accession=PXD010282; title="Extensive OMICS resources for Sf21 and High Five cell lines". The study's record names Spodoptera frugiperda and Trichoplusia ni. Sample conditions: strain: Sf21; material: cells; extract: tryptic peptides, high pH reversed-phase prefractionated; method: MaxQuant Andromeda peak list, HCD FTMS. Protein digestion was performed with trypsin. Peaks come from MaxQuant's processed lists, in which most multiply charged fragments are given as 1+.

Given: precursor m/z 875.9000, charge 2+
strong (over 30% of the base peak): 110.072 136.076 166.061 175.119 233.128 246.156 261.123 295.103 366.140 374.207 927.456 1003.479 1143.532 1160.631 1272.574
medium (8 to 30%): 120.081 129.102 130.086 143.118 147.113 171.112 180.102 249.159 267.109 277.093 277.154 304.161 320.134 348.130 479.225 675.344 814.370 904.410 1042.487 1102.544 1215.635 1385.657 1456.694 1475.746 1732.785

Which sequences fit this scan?
[Formyl]-HEAIETDIFAYEER
Estimated confidence: 90%
Next best: none in contention

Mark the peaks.
  110.07 Imm-H
  120.08 Imm-F
  136.08 Imm-Y
  166.06 b1+
  175.12 y1+
  267.11 a2+
  277.09 b2-H2O+
  295.10 b2+
  304.16 y2+
  348.13 b3-H2O+
  366.14 b3+
  479.23 b4+
  814.37 y6+
  927.46 y7+
  1042.49 y8+
  1143.53 y9+
  1272.57 y10+
  1385.66 y11+
  1456.69 y12+

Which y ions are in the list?
y1, y2, y6, y7, y8, y9, y10, y11 and y12.